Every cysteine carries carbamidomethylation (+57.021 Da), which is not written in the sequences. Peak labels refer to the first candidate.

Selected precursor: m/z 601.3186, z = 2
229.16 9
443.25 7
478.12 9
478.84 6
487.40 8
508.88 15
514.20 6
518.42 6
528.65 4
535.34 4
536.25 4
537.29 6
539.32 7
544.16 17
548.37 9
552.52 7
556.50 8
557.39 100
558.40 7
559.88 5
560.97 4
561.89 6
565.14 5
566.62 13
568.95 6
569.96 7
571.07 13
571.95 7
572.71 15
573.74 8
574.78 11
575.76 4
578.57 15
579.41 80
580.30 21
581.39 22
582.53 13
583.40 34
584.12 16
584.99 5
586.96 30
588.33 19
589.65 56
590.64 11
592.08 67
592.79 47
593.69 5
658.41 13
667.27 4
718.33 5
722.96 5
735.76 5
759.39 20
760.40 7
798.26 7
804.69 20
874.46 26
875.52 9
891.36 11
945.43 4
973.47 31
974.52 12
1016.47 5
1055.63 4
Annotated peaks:
ion	m/z
y5+	571.07
y6+ +S	658.41
y7+ +T	759.39
y8+ +D	874.46
y9+ +V	973.47
y9++	487.40
b2+ +ID	229.16
b4+ +VD	443.25
b5+ +T	544.16
b10+	1055.63
prec-H2O++	592.08
y7+ iso1	760.40
y8+ iso1	875.52
y9+ iso1	974.52
Best hit: IDVDTSPDLVK, probability 0.99
Modifications: none; Chemical formula: C52H88N12O20; Calculated monoisotopic mass: 1200.6238 Da; Precursor error: -0.9 ppm; Explained intensity: 25%; Cleavages seen: 6 of 10; Protein match: Thioredoxin domain-containing protein (KP509_12G072100, A0A8T2TMP3); Protein positions: 123-133; Species: Ceratopteris richardii; Order not fixed by the main ion series: I1-D2, P7-V10

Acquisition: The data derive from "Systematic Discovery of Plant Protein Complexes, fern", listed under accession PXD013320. Organism(s): Ceratopteris richardii. Conditions of this sample: run type: fraction series; material: frond extract; extract: native extract, size exclusion chromatography. Proteins were subjected to digestion with trypsin. Instrument = Orbitrap Fusion. Expect fragment mass errors of up to 0.5 m/z.